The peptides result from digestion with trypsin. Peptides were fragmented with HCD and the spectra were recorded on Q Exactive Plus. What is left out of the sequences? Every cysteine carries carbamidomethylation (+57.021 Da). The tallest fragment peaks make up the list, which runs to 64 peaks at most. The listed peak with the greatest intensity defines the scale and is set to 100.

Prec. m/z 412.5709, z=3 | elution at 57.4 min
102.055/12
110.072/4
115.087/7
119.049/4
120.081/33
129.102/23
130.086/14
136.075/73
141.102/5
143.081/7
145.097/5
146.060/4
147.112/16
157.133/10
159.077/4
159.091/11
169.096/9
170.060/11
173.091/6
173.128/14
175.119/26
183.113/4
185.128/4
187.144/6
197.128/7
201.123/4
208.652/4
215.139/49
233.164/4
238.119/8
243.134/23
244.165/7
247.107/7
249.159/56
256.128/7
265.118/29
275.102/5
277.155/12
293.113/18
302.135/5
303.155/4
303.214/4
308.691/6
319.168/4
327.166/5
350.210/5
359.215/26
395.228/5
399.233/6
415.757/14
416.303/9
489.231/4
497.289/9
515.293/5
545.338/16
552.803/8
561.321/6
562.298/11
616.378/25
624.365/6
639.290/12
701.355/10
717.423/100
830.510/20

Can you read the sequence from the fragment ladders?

With a charge of 3+, the precursor at m/z 412.5709 amounts to 1234.691 Da as a neutral molecule.

From a start of water plus a proton (19.018), the y ions read from the C-terminal end:
y1 175.119: +156.101 = R
y2 303.214: +128.095 = K
y3 416.303: +113.089 = L/I
y4 545.338: +129.035 = E
y5 616.378: +71.040 = A
y6 717.423: +101.045 = T
y7 830.510: +113.087 = L/I
Subtract the last y ion from the whole peptide (MH+): 405.19 = a stretch of undetermined residues

Putting the steps together: [405.19 Da]LTAELKR. This is not a full sequence. Each L may be isoleucine.

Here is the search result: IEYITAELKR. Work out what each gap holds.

Gap 405.19 -> IEY (405.190)
Peptide mass: 1234.692 Da (calculated).

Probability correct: 0.99
Peak annotations:
717.423,y6
136.075,immonium Y
249.159,internal YI-CO
215.139,a2
265.118,internal EY-CO
175.119,y1
359.215,y6++
616.378,y5
243.134,b2
830.510,y7
293.113,internal EY
545.338,y4
415.757,y7++
277.155,internal YI
102.055,immonium E
416.303,y3
497.289,y8++
552.803,y9-H2O++
308.691,y5++
173.091,internal TA
145.097,internal TA-CO
302.135,internal TAE
275.102,internal EY-H2O
350.210,y6-H2O++
303.214,y2
208.652,y3++